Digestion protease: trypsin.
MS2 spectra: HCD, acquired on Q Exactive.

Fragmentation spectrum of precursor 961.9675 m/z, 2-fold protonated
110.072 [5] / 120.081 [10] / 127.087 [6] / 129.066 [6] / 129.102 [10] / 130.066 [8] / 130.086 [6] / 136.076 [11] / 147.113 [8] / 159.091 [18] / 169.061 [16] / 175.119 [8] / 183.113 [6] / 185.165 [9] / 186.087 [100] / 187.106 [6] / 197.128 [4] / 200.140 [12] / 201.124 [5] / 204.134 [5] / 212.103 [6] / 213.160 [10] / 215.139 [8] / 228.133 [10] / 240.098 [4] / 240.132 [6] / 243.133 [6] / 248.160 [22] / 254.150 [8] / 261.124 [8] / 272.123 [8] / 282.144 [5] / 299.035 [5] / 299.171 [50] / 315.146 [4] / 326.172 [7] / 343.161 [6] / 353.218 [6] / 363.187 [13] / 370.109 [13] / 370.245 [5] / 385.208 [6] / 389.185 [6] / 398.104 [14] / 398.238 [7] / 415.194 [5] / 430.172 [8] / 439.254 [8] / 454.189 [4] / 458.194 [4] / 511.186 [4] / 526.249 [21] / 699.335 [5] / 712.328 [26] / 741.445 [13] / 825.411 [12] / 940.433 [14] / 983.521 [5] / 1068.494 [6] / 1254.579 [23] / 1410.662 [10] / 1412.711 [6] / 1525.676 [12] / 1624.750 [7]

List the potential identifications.
GQLVDGVWQDIWYDTK, 0.99

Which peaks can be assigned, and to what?
mz,ion
129.102,y(1)-H2O
130.086,y(1)-NH3
136.076,Y immonium
147.113,y(1)
159.091,W immonium
169.061,b(2)-NH3
185.165,LV-CO internal
186.087,b(2)
213.160,LV internal
248.160,y(2)
272.123,VDG internal
282.144,b(3)-NH3
299.171,b(3)
315.146,WQ internal
363.187,y(3)
370.245,a(4)
385.208,LVDG internal
398.238,b(4)
415.194,DIW internal
430.172,WQD internal
526.249,y(4)
712.328,y(5)
825.411,y(6)
940.433,y(7)
1068.494,y(8)
1254.579,y(9)
1410.662,y(11)
1525.676,y(12)
1624.750,y(13)

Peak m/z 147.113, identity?
Assignment for m/z 147.113: y(1), i.e. the last residue (K), charge 1+.

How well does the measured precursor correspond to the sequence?
The error is -0.3 ppm, given a calculated m/z of 961.9678.